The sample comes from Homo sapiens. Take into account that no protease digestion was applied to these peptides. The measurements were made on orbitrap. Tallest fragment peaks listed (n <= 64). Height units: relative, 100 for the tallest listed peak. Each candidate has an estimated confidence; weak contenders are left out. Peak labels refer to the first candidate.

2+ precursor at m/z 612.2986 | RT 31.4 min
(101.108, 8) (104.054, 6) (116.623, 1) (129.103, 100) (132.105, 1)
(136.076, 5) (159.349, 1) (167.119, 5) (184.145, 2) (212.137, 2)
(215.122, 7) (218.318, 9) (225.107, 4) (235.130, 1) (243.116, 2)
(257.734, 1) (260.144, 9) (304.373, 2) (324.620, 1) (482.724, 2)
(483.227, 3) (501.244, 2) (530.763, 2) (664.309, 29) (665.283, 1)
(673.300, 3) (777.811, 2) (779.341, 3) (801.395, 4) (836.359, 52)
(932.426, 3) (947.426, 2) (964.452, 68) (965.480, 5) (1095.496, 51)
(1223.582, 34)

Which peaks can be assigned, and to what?
y3 501.24 | y4 664.31 | y5 779.34 | y6 836.36 | y7 964.45 | y7(2+) 482.72 | y8 1095.50 | b2 260.14 | y7-NH3 947.43 | b2-NH3 243.12 | a1 101.11 | precursor 1223.58 | imm M 104.05 | imm Y 136.08

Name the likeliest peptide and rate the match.
KMKGDYYRY (confident)

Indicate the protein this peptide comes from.
14-3-3 protein eta (YWHAH, Q04917), residues 125 to 133 (shared; other genes: 3).